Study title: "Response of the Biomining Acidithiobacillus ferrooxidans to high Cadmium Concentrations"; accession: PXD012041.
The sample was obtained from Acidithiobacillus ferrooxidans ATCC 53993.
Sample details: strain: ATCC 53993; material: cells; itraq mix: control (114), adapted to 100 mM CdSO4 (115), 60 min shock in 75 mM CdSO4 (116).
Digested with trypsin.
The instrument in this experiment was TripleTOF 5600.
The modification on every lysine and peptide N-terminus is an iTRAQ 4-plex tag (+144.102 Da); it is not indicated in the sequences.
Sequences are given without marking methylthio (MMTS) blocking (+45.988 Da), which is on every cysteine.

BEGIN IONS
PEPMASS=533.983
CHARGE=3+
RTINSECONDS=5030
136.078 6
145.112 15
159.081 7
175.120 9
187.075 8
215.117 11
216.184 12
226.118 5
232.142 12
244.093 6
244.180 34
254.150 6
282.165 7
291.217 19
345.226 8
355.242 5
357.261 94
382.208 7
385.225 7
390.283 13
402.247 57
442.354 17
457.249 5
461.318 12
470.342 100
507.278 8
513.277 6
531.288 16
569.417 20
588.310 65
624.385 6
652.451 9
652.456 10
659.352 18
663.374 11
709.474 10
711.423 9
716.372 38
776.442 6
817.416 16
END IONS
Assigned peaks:
291.217 y1
390.283 y2
461.318 y3
624.385 y4
711.423 y5
282.165 b1
507.278 b3
663.374 b5
776.442 b6
136.078 immonium Y
Best match: HPQVGILSYAVK
Confidence in the match: 0.90
Mods: only the fixed ones
Formula: C69[13C]6H122N18[15N]2O18
Monoisotopic mass: 1598.9388 Da
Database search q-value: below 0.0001
From protein: Delta-aminolevulinic acid dehydratase (DN052_12685, A0A2W1K1J3)
Taxon: Acidithiobacillus ferrooxidans
Precursor neutral mass: 1598.927 Da
Order not fixed by the main ion series: P2-Q3, V4-G5